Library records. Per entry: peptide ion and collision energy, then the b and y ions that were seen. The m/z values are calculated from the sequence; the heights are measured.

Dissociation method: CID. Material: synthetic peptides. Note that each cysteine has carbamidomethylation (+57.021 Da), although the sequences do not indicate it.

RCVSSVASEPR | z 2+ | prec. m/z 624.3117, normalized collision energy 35
[272.172, 589] "y2+" / [401.214, 20] "y3+" /
[488.246, 20] "y4+" / [503.239, 20] "b4+" /
[546.261, 20] "y10++" / [559.283, 40] "y5+" /
[590.271, 10] "b5+" / [689.340, 30] "b6+" /
[745.384, 20] "y7+" / [760.377, 40] "b7+" /
[832.416, 30] "y8+" / [847.409, 50] "b8+" /
[931.484, 60] "y9+" / [976.452, 999] "b9+" /
[1073.504, 20] "b10+" / [1091.515, 80] "y10+"

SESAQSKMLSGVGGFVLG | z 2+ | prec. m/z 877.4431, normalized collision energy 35
[288.192, 20] "y3+" / [375.151, 20] "b4+" /
[435.260, 10] "y4+" / [492.282, 10] "y5+" /
[549.303, 120] "y6+" / [553.761, 20] "b11++" /
[582.826, 20] "y12++" / [603.295, 80] "b12++" /
[631.806, 30] "b13++" / [648.372, 50] "y7+" /
[660.317, 70] "b14++" / [690.371, 50] "y14++" /
[705.393, 160] "y8+" / [718.337, 80] "b7+" /
[725.890, 170] "y15++" / [733.851, 450] "b15++" /
[769.406, 250] "y16++" / [783.385, 999] "b16++" /
[792.425, 170] "y9+" / [833.927, 50] "y17++" /
[839.927, 969] "b17++" / [849.377, 230] "b8+" /
[905.509, 40] "y10+" / [962.461, 180] "b9+" /
[1036.550, 10] "y11+" / [1049.493, 190] "b10+" /
[1106.515, 90] "b11+" / [1205.583, 589] "b12+" /
[1251.677, 10] "y13+" / [1262.604, 70] "b13+" /
[1319.626, 60] "b14+" / [1466.694, 60] "b15+"

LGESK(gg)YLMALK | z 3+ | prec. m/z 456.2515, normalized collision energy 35
[147.113, 80] "y1+" / [171.113, 110] "b2+" /
[231.641, 80] "y4++" / [260.197, 160] "y2+" /
[288.183, 160] "y5++" / [300.155, 120] "b3+" /
[315.166, 110] "b5++" / [331.234, 400] "y3+" /
[369.715, 200] "y6++" / [387.187, 300] "b4+" /
[396.698, 230] "b6++" / [462.274, 989] "y4+" /
[490.784, 90] "y7++" / [518.760, 200] "b8++" /
[534.299, 230] "y8++" / [554.279, 110] "b9++" /
[575.359, 769] "y5+" / [598.821, 330] "y9++" /
[610.821, 80] "b10++" / [627.332, 999] "y10++" /
[629.325, 190] "b5+" / [738.422, 390] "y6+" /
[792.389, 250] "b6+" / [905.473, 80] "b7+" /
[1107.550, 20] "b9+"

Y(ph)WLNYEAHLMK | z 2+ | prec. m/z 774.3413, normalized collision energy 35
[278.153, 70] "y2+" / [300.170, 10] "y5++" /
[364.692, 20] "y6++" / [391.237, 110] "y3+" /
[430.116, 769] "b2+" / [446.223, 20] "y7++" /
[503.245, 30] "y8++" / [528.296, 170] "y4+" /
[543.200, 220] "b3+" / [559.787, 160] "y9++" /
[579.226, 20] "b8++" / [599.333, 270] "y5+" /
[635.768, 30] "b9++" / [652.826, 100] "y10++" /
[657.243, 110] "b4+" / [701.289, 30] "b10++" /
[728.376, 559] "y6+" / [820.307, 240] "b5+" /
[891.439, 579] "y7+" / [949.349, 80] "b6+" /
[1005.482, 999] "y8+" / [1020.386, 50] "b7+" /
[1118.566, 699] "y9+" / [1157.445, 160] "b8+" /
[1270.529, 210] "b9+" / [1304.646, 30] "y10+" /
[1401.570, 260] "b10+"

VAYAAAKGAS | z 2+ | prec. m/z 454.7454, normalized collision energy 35
[171.113, 290] "b2+" / [234.108, 30] "y3+" /
[252.642, 10] "y6++" / [334.176, 290] "b3+" /
[338.195, 20] "b7++" / [362.203, 140] "y4+" /
[366.706, 30] "b8++" / [369.693, 999] "y8++" /
[402.224, 150] "b9++" / [405.213, 579] "b4+" /
[433.241, 849] "y5+" / [476.250, 260] "b5+" /
[504.278, 719] "y6+" / [547.287, 150] "b6+" /
[575.315, 549] "y7+" / [675.382, 110] "b7+" /
[732.404, 50] "b8+" / [738.378, 909] "y8+" /
[803.441, 400] "b9+" / [809.415, 70] "y9+"

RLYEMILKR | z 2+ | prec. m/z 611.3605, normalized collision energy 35
[175.119, 150] "y1+" / [270.192, 27] "b2+" /
[303.214, 96] "y2+" / [330.715, 27] "y5++" /
[347.173, 27] "b5++" / [395.236, 41] "y6++" /
[403.715, 137] "b6++" / [416.298, 164] "y3+" /
[460.257, 41] "b7++" / [524.305, 123] "b8++" /
[529.382, 123] "y4+" / [533.310, 68] "y8++" /
[562.298, 68] "b4+" / [660.423, 41] "y5+" /
[693.339, 14] "b5+" / [789.465, 123] "y6+" /
[806.423, 794] "b6+" / [919.507, 643] "b7+" /
[1047.602, 835] "b8+" / [1065.613, 999] "y8+"

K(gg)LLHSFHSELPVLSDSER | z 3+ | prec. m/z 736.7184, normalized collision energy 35
[356.229, 20] "b2+" / [391.194, 50] "y3+" /
[451.733, 140] "y8++" / [469.313, 30] "b3+" /
[489.269, 50] "b7++" / [506.221, 30] "y4+" /
[508.275, 20] "y9++" / [532.785, 70] "b8++" /
[572.796, 20] "y10++" / [593.253, 110] "y5+" /
[597.307, 260] "b9++" / [606.372, 30] "b4+" /
[653.849, 999] "b10++" / [684.841, 30] "y12++" /
[693.404, 40] "b5+" / [702.375, 90] "b11++" /
[706.337, 140] "y6+" / [751.909, 60] "b12++" /
[801.892, 30] "y14++" / [805.405, 70] "y7+" /
[808.451, 110] "b13++" / [840.473, 30] "b6+" /
[851.967, 20] "b14++" / [870.421, 60] "y15++" /
[902.458, 779] "y8+" / [909.481, 60] "b15++" /
[926.963, 100] "y16++" / [952.997, 10] "b16++" /
[977.532, 40] "b7+" / [983.505, 20] "y17++" /
[1015.542, 70] "y9+" / [1017.518, 30] "b17++" /
[1144.584, 30] "y10+" / [1193.606, 20] "b9+" /
[1231.616, 40] "y11+" / [1306.690, 80] "b10+"

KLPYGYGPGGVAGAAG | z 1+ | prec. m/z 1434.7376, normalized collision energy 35
[656.336, 120] "y9+" / [713.358, 220] "y10+" /
[722.387, 30] "b6+" / [779.409, 50] "b7+" /
[876.421, 70] "y11+" / [933.442, 180] "y12+" /
[990.504, 40] "b10+" / [1089.573, 300] "b11+" /
[1096.506, 30] "y13+" / [1160.610, 300] "b12+" /
[1193.559, 999] "y14+" / [1217.631, 110] "b13+" /
[1288.668, 370] "b14+" / [1306.643, 180] "y15+" /
[1359.706, 390] "b15+"

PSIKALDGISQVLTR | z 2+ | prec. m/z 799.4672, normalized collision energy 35
[276.167, 20] "y2+" / [298.176, 30] "b3+" /
[389.251, 40] "y3+" / [426.271, 60] "b4+" /
[488.319, 40] "y4+" / [497.308, 60] "b5+" /
[610.392, 150] "b6+" / [616.378, 50] "y5+" /
[650.883, 140] "y12++" / [703.410, 250] "y6+" /
[707.425, 110] "y13++" / [725.419, 739] "b7+" /
[750.941, 50] "y14++" / [782.441, 40] "b8+" /
[816.494, 40] "y7+" / [873.515, 999] "y8+" /
[895.525, 130] "b9+" / [982.557, 20] "b10+" /
[988.542, 310] "y9+" / [1101.626, 280] "y10+" /
[1110.615, 30] "b11+" / [1172.663, 320] "y11+" /
[1209.684, 40] "b12+" / [1300.758, 50] "y12+" /
[1322.768, 30] "b13+" / [1423.816, 20] "b14+"

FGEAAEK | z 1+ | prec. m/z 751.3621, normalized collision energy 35
[276.155, 260] "y2+" / [334.140, 310] "b3+" /
[347.193, 509] "y3+" / [405.177, 480] "b4+" /
[418.230, 999] "y4+" / [476.214, 390] "b5+" /
[547.272, 250] "y5+" / [604.294, 210] "y6+" /
[605.257, 739] "b6+"